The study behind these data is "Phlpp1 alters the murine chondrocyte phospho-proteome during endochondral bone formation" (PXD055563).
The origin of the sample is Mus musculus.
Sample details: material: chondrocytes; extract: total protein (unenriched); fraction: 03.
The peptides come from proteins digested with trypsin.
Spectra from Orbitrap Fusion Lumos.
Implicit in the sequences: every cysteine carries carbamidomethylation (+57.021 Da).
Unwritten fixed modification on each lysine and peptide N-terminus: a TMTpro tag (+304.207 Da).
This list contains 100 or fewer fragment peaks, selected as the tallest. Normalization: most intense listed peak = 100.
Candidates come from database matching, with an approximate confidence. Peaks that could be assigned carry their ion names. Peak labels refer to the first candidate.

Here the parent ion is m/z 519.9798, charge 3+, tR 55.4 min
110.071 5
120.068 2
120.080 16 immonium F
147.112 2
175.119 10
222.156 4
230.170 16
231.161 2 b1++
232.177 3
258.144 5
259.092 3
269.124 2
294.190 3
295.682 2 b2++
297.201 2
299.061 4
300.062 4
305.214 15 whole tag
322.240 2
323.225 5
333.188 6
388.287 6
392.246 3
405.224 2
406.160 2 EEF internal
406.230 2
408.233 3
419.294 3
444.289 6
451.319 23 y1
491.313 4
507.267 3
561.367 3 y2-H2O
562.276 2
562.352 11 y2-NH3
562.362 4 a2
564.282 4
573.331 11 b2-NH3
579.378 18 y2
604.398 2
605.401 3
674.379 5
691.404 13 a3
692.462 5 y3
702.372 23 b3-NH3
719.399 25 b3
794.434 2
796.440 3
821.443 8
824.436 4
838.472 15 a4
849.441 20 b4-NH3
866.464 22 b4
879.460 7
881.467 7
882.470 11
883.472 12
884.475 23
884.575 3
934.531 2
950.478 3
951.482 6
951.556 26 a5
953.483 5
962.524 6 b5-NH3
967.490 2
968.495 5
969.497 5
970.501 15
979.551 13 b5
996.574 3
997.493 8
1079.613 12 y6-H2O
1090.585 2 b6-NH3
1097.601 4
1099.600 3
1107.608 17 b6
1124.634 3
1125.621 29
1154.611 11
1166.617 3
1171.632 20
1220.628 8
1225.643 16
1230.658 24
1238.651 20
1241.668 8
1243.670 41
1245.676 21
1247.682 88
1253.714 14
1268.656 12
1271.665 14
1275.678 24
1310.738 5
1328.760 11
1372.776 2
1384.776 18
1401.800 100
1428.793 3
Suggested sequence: REEFIQK
Posterior probability: 99%
Formula: C58[13C]14H118N14[15N]4O19
Monoisotopic mass: 1556.9172 Da
Mass error: +0.3 ppm
Share of listed intensity explained: 29%
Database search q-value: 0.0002
Source protein: Signal recognition particle receptor subunit alpha (Srpra, Q9DBG7)
Taxon: Mus musculus